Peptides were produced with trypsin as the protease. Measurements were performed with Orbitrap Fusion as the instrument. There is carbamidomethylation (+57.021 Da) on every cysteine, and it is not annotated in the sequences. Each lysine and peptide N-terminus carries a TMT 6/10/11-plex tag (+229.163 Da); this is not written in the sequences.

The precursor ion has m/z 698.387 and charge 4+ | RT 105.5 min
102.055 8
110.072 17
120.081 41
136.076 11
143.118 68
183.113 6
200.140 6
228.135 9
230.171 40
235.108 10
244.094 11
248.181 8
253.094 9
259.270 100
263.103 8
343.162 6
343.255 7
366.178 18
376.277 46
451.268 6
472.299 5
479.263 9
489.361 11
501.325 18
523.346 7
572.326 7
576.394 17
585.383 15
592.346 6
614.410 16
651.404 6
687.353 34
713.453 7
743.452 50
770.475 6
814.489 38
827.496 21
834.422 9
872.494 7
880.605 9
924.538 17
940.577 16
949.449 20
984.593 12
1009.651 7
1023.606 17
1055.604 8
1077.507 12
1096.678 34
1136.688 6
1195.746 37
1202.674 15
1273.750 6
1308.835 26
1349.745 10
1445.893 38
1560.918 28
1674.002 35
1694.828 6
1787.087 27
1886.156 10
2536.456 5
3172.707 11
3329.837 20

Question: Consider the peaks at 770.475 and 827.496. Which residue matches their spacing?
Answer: Subtraction gives 57.021, which matches the residue mass of glycine (G) (57.021).

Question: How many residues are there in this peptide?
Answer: Residue count: 22.

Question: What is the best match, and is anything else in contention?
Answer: {"TLGIEAIGIDDNFFDLGGHSLK": 0.90}

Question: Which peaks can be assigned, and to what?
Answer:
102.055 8 immonium E
110.072 17 immonium H
120.081 41 immonium F
136.076 11 unassigned
143.118 68 unassigned
183.113 6 unassigned
200.140 6 unassigned
228.135 9 int. LGG
230.171 40 tag ion
235.108 10 unassigned
244.094 11 unassigned
248.181 8 unassigned
253.094 9 unassigned
259.270 100 unassigned
263.103 8 unassigned
343.162 6 int. DLGG
343.255 7 unassigned
366.178 18 unassigned
376.277 46 y1
451.268 6 unassigned
472.299 5 unassigned
479.263 9 unassigned
489.361 11 y2
501.325 18 b3
523.346 7 unassigned
572.326 7 unassigned
576.394 17 y3
585.383 15 unassigned
592.346 6 unassigned
614.410 16 b4
651.404 6 unassigned
687.353 34 unassigned
713.453 7 y4
743.452 50 b5
770.475 6 y5
814.489 38 b6
827.496 21 y6
834.422 9 unassigned
872.494 7 unassigned
880.605 9 unassigned
924.538 17 unassigned
940.577 16 y7
949.449 20 unassigned
984.593 12 b8
1009.651 7 unassigned
1023.606 17 unassigned
1055.604 8 y8
1077.507 12 unassigned
1096.678 34 unassigned
1136.688 6 unassigned
1195.746 37 unassigned
1202.674 15 y9
1273.750 6 unassigned
1308.835 26 unassigned
1349.745 10 y10
1445.893 38 unassigned
1560.918 28 unassigned
1674.002 35 unassigned
1694.828 6 unassigned
1787.087 27 unassigned
1886.156 10 unassigned
2536.456 5 unassigned
3172.707 11 unassigned
3329.837 20 unassigned

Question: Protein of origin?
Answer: Surfactin synthase subunit 2 (srfAB, Q04747), residues 2021 to 2042.

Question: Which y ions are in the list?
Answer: y1, y2, y3, y4, y5, y6, y7, y8, y9 and y10.

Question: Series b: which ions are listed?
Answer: b3, b4, b5, b6 and b8.

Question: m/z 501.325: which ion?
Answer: m/z 501.325 = b3; the first 3 residues (TLG), charge 1+.